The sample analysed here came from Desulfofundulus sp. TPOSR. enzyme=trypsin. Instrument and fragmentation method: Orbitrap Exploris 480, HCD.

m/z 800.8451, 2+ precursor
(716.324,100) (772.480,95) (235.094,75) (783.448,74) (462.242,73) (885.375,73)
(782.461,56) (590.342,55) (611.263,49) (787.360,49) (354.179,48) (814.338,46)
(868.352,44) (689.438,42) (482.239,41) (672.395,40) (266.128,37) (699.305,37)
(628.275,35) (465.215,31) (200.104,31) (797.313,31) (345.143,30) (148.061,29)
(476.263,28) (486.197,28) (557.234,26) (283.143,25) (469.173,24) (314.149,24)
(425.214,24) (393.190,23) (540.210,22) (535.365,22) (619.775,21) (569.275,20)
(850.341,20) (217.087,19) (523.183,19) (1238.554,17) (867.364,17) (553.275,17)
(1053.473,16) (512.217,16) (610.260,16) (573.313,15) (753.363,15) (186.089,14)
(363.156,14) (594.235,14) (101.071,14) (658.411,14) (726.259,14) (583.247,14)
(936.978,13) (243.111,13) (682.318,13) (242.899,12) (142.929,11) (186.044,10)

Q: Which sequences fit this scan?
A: AGDNQAAGEAPANAQSE
Confidence: 99%

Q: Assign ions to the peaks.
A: y1 at 148.06, y2 at 235.09, y3 at 363.16, y7 at 716.32, y8 at 787.36, b5 at 486.20, b6 at 557.23, b7 at 628.28, b9 at 814.34, b10 at 885.38, b12 at 1053.47, b14 at 1238.55, y2-H2O at 217.09, y3-H2O at 345.14, y7-NH3 at 699.31, b5-NH3 at 469.17, b6-NH3 at 540.21, b7-H2O at 610.26, b9-NH3 at 797.31, b10-H2O at 867.36, b10-NH3 at 868.35, a2 at 101.07, internal AAG at 200.10, internal PAN at 283.14, internal NQA at 314.15, internal APAN at 354.18, internal PANAQ at 482.24, internal PANAQS at 569.28

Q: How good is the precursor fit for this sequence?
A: That is an error of -0.3 ppm, since the calculated m/z is 800.8453.

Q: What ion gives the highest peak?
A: The ion at m/z 716.324 is y7, corresponding to the last 7 residues (PANAQSE), charge 1+.